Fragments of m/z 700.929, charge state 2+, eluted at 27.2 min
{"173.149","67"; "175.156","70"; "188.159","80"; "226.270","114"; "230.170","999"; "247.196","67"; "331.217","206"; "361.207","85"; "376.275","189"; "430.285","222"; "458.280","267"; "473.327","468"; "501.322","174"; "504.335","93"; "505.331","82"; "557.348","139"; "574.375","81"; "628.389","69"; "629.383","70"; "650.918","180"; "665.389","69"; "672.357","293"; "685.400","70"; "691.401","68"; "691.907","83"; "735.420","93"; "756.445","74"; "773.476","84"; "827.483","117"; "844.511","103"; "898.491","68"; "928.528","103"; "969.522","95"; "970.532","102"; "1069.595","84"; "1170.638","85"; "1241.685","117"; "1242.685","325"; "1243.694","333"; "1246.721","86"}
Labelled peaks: 376.275 -> y1 +K[+229.1629], 473.327 -> y2 +P, 574.375 -> y3 +T, 773.476 -> y6 +GAA, 844.511 -> y7 +A, 458.280 -> b1 +[+229.1629]-K[+100.0160], 557.348 -> b2 +V, 628.389 -> b3 +A, 756.445 -> b5 +GA, 827.483 -> b6 +A, 928.528 -> b7 +T, 430.285 -> a1, 230.170 -> whole tag
Call: [+229.1629]-K[+100.0160]VAGAATPK[+229.1629] - 90%
PTMs: a TMT 6/10/11-plex tag on the N-terminus, succinylation on K1 and a TMT 6/10/11-plex tag on K9 | Formula: C57[13C]8H111N13[15N]2O18 | Monoisotopic mass: 1399.8441 Da | Bonds covered: 7 of 8 | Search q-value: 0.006 | Species: Homo sapiens | Measured neutral mass: 1399.843 Da | Stretches of unproven order: G4-A5

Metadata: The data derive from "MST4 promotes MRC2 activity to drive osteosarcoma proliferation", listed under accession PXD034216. Sample species: Homo sapiens. Experimental condition: strain: SaOS-2; material: osteosarcoma cells; tmt mix: MST4 overexpression and empty vector control, three replicates each. Protease: trypsin. Instrument: Orbitrap Fusion; fragmentation: HCD.